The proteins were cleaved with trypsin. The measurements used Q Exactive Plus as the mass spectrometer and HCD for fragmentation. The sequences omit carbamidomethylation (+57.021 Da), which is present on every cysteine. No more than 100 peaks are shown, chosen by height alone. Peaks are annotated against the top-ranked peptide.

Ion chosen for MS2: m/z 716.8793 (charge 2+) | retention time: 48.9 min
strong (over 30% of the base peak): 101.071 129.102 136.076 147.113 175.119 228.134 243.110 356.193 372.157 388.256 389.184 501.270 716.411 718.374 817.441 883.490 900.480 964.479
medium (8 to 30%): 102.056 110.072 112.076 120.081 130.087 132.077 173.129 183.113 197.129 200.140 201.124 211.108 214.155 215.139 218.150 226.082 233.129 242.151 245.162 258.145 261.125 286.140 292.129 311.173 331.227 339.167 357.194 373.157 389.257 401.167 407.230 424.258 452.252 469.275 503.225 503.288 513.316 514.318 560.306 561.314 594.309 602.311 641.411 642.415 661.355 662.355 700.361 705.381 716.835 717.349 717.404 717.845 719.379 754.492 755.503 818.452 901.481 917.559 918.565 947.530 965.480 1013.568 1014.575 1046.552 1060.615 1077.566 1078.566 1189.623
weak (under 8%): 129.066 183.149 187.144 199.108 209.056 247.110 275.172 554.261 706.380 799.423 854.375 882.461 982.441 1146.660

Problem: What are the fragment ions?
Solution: 101.071 [imm Q], 129.102 [y1-18], 130.087 [y1-17], 147.113 [y1], 200.140 [a2], 201.124 [y2-17], 211.108 [b2-17], 218.150 [y2], 228.134 [b2], 242.151 [internal GLA], 258.145 [internal VGT], 286.140 [internal N(+0.98)GL], 339.167 [b3-17], 356.193 [b3], 357.194 [b3 isotope], 388.256 [y4], 389.184 [internal QIM(+15.99)], 389.257 [y4 isotope], 452.252 [b4-17], 469.275 [b4], 503.225 [internal NQIM(+15.99)], 503.288 [y5], 560.306 [y6], 561.314 [y6 isotope], 594.309 [y12-18^2+], 661.355 [y7], 662.355 [y7 isotope], 700.361 [y8-18], 799.423 [y9-18], 817.441 [y9], 900.480 [y10-64], 901.481 [y10-64 isotope], 964.479 [y10], 965.480 [y10 isotope], 1013.568 [y11-64], 1014.575 [y11-64 isotope], 1077.566 [y11], 1078.566 [y11 isotope]

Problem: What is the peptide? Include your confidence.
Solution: LNQIM(+15.99)VGTGN(+0.98)GLAK, high

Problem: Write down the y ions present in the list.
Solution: y1, y2, y4, y5, y6, y7, y9, y10 and y11.

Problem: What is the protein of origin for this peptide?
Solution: WD repeat-containing protein 70 (WDR70, Q9NW82), residues 483 to 496.

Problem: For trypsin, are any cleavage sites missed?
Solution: Count: 0.

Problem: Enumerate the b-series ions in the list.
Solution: b2, b3 and b4.